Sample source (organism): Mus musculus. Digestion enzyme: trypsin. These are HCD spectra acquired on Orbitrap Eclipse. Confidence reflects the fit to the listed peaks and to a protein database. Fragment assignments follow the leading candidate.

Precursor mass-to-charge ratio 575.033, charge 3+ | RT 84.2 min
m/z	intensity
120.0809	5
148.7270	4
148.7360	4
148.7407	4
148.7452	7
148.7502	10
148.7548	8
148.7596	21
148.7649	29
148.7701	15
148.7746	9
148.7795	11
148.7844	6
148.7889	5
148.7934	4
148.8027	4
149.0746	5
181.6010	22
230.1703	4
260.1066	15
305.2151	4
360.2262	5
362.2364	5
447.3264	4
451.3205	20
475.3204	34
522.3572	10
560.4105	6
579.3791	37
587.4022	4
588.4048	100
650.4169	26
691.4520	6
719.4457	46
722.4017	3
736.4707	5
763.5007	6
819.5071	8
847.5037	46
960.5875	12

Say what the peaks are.
* 451.3205 = y1
* 522.3572 = y2
* 579.3791 = y3
* 650.4169 = y4
* 763.5007 = y5
* 362.2364 = b1
* 475.3204 = b2
* 588.4048 = b3
* 719.4457 = b4
* 847.5037 = b5
* 960.5875 = b6
* 447.3264 = a2
* 560.4105 = a3
* 691.4520 = a4
* 819.5071 = a5
* 260.1066 = int(MQ)
* 305.2151 = whole tag

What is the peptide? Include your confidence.
- [+304.2071]-GLIMQLLAGAK[+304.2071] [99%]

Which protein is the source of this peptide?
Protein transport protein Sec61 subunit alpha isoform 2 (Sec61a2, Q9JLR1), residues 88 to 98; it is shared, with other genes numbering 1.

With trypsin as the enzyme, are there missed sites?
None.